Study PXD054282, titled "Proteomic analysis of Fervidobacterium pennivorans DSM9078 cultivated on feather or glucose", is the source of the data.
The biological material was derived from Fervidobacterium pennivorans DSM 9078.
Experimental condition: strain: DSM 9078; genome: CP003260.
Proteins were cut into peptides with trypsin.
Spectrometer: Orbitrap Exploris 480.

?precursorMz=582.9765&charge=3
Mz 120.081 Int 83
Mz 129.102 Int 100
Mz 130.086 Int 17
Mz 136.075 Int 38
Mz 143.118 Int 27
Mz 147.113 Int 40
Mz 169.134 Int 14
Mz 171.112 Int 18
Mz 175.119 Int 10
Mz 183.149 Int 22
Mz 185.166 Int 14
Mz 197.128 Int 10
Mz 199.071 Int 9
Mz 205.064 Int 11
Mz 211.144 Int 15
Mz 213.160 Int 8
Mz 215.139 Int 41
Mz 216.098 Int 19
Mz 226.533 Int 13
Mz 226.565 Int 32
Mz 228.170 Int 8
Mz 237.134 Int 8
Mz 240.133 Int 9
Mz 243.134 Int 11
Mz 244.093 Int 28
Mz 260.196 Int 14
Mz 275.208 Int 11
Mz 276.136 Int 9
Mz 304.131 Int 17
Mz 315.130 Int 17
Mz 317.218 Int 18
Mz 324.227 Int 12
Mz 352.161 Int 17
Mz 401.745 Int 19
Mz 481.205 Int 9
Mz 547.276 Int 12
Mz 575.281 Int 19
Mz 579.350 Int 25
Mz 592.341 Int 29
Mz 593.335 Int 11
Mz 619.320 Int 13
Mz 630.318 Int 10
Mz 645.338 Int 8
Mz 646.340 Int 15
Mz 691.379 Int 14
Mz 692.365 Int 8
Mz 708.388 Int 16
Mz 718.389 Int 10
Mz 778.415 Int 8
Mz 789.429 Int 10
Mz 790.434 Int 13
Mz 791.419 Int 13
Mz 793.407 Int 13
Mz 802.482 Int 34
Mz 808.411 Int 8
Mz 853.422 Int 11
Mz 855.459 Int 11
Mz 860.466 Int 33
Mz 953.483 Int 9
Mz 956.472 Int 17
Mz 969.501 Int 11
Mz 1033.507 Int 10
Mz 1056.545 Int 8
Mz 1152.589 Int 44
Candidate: KSVYNVSNFEFATIK
Conf.: 90%
Modified residues: none | Error: +5.1 ppm | Matched intensity: 34% | Backbone bonds with an ion: 7 of 14 | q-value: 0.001 | Source protein: Membrane protease subunit, stomatin/prohibitin (Ferpe_0943, H9UC10) | Position in protein: 95-109 | Species: Fervidobacterium pennivorans | Termini: one end was not made by the enzyme
Peaks accounted for: 147.113 = y1, 260.196 = y2, 579.350 = y5, 708.388 = y6, 855.459 = y7, 969.501 = y8, 1056.545 = y9, 691.379 = b6, 778.415 = b7, 129.102 = y1-H2O, 130.086 = y1-NH3, 575.281 = b5-NH3, 120.081 = Imm-F, 136.075 = Imm-Y